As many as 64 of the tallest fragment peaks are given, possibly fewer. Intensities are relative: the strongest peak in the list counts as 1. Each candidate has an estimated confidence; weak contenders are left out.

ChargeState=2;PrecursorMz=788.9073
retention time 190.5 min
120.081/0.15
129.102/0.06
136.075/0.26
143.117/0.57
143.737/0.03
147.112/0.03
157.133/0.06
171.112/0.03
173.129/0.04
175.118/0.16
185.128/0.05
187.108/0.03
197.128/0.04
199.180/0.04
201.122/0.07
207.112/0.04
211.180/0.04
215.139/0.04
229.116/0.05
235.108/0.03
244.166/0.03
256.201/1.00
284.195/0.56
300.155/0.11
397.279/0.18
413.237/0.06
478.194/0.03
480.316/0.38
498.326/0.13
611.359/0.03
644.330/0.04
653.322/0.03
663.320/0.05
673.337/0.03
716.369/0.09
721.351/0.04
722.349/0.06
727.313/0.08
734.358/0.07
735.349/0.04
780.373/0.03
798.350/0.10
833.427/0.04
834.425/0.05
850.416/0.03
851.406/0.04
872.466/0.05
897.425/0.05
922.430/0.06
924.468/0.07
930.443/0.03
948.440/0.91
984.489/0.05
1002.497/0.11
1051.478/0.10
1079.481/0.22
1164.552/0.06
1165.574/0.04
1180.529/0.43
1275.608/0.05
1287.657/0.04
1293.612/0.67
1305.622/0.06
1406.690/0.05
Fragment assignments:
| m/z | ion |
|---|---|
| 175.118 | y1 +R |
| 722.349 | y6 |
| 948.440 | y8 +PE |
| 1079.481 | y9 +M |
| 1180.529 | y10 +T |
| 1293.612 | y11 +L |
| 1406.690 | y12 +I |
| 171.112 | b1 +[+57.0215]-L |
| 284.195 | b2 +I |
| 397.279 | b3 +L |
| 498.326 | b4 +T |
| 1275.608 | y11-H2O |
| 480.316 | b4-H2O |
| 611.359 | b5-H2O |
| 143.117 | a1 |
| 256.201 | a2 |
| 173.129 | internal SL-CO |
| 197.128 | internal LT-H2O |
| 201.122 | internal SL |
| 215.139 | internal LT |
Possible sequences:
1) [+57.0215]-LILTMPESMSLER (0.45)
2) [+57.0215]-LILTMPESMSIER (0.45)
The I/L forms fit the peaks equally well.

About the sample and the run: The sample: organism: Synechococcus; treatment: cyanophage infection. Proteolysis: trypsin. Instrument = Q Exactive; fragmentation = HCD.